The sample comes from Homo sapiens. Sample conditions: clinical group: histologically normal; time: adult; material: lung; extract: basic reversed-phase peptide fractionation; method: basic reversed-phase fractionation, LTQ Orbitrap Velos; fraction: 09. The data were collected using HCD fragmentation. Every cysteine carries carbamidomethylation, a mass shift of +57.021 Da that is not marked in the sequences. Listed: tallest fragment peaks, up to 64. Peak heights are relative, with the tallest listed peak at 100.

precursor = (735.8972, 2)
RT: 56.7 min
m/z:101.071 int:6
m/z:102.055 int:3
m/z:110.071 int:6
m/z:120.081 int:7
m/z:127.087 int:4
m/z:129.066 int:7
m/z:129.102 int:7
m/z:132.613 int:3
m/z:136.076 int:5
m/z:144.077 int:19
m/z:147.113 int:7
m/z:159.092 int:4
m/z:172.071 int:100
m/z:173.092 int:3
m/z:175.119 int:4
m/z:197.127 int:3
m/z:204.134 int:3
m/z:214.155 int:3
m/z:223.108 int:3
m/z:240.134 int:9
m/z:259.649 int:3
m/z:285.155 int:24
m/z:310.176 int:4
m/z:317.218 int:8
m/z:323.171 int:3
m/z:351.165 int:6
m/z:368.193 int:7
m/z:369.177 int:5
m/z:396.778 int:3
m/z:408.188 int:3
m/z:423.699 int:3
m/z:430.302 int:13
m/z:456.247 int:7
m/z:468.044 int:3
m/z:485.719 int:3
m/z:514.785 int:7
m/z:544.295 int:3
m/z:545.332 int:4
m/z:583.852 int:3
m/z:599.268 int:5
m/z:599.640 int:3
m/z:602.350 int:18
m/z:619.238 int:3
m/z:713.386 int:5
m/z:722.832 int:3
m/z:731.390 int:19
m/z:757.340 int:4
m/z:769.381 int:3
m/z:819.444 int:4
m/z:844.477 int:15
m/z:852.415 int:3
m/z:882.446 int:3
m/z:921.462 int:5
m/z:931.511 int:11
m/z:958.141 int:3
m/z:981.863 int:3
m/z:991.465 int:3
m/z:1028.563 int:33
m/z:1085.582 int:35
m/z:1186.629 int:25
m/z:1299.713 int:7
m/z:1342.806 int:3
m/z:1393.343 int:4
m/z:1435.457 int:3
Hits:
1. (+43.01)-QITGPSLEGDLGLK - 99%
Theoretical neutral mass: 1469.7726 Da | Bonds covered: 12 of 13 | Source protein: Neuroblast differentiation-associated protein AHNAK (AHNAK, Q09666) | Protein positions: 374-387 | Organism: Homo sapiens | Measured neutral mass: 1469.780 Da
Explained peaks: {"imm Q": 101.07, "imm E": 102.06, "y1-H2O": 129.10, "a1": 144.08, "y1": 147.11, "b1": 172.07, "b2": 285.16, "y3": 317.22, "b3-H2O": 368.19, "b3-NH3": 369.18, "y4": 430.30, "y10(2+)": 514.79, "y5": 545.33, "int. PSLEGD": 599.27, "y6": 602.35, "y7-H2O": 713.39, "y7": 731.39, "y8": 844.48, "b8-NH3": 852.42, "y9": 931.51, "y10": 1028.56, "y11": 1085.58, "y12": 1186.63, "y13": 1299.71}